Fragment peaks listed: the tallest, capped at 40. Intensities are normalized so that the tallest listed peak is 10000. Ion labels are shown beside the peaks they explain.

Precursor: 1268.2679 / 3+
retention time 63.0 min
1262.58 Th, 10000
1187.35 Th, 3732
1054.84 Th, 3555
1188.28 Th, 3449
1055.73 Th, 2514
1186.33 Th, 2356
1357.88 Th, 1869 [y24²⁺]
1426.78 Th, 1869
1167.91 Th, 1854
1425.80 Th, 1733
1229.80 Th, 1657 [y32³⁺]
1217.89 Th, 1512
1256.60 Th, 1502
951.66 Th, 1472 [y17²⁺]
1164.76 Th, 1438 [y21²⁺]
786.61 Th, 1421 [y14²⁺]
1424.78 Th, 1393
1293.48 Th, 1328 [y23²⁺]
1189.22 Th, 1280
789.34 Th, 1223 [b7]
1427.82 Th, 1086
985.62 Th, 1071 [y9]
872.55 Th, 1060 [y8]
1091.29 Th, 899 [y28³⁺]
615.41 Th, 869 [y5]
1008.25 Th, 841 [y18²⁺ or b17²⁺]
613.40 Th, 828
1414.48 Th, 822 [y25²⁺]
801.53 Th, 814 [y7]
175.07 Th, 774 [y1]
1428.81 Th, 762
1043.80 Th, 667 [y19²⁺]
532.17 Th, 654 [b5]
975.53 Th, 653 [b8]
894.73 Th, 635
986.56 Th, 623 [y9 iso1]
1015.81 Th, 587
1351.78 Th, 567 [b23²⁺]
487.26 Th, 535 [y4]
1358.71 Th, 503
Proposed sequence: DADETKEWIEEKNQALNTDNYGHDLASVQALQR via the M+1 peak, low, 55% or DADETKEWIEEKNQALN[+0.9840]TDNYGHDLASVQALQR, very low, 10% or DADETKEWIEEKN[+0.9840]QALNTDNYGHDLASVQALQR, very low, 10% or DADETKEWIEEKNQ[+0.9840]ALNTDNYGHDLASVQALQR, very low, 10%

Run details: Taxon: Mus musculus. Sample conditions: strain: TX1072 female embryonic stem cell line or derived clone; material: embryonic stem cell nuclear extract; extract: anti-FLAG immunoprecipitation, on-bead digest. The digestion used trypsin. Note that the data were acquired on Orbitrap Fusion with HCD fragmentation. Expect fragment mass errors of up to 0.5 m/z.